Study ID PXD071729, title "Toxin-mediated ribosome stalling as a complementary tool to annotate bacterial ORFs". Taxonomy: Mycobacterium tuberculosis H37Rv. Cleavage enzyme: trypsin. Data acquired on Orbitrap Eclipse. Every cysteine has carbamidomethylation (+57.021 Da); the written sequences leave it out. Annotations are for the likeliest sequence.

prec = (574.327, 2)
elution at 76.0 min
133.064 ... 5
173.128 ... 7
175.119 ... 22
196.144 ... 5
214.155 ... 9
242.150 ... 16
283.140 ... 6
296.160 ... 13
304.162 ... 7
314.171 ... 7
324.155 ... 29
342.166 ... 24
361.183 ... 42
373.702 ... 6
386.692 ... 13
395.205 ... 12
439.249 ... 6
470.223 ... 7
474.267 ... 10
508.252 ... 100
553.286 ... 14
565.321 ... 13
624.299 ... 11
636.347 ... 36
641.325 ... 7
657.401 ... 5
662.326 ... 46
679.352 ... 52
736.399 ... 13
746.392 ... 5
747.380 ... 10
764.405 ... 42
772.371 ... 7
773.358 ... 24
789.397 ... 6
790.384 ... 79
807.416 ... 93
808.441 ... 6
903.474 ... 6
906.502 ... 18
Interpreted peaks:
y1	175.119
a2	214.155
b2	242.150
y2	304.162
y4	474.267
precursor-H2O(2+)	565.321
y6	736.399
y8	906.502
Sequence: QLVAYVGLER
Probability correct: 90%
Other candidates: -
Molecular formula: C52H86N14O15 | Calculated mass: 1146.6397 Da | Explained intensity: 13% | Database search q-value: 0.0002 | Observed mass: 1146.639 Da